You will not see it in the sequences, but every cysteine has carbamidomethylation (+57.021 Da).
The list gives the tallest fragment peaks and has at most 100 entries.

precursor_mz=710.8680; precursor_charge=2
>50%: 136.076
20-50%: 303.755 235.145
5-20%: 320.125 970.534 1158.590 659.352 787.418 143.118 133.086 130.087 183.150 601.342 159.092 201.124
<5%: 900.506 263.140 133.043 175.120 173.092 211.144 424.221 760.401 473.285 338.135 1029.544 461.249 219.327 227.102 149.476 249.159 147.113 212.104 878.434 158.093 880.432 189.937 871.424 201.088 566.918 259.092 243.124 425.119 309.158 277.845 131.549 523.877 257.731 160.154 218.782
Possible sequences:
#1 YVEELWQGLQR, probability 0.99
Mods: none
Chemical formula: C65H97N17O19
Theoretical neutral mass: 1419.7147 Da
Precursor error: +4.8 ppm
Share of listed intensity explained: 45%
Precursor neutral mass: 1419.721 Da
Explained peaks: imm. Y at 136.076, y1-NH3+ at 158.093, imm. W at 159.092, y1+ at 175.120, a2+ at 235.145, int. EE at 259.092, b2+ at 263.140, y4+ at 473.285, y5+ at 601.342, y6+ at 787.418, y7+ at 900.506, y8+ at 1029.544, y9+ at 1158.590

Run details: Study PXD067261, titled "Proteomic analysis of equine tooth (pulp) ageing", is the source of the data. The material is from Equus caballus. The sample: material: dental pulp of cheek tooth; extract: guanidine hydrochloride extract. Protein cleavage by trypsin. The measurements were made on Q Exactive HF.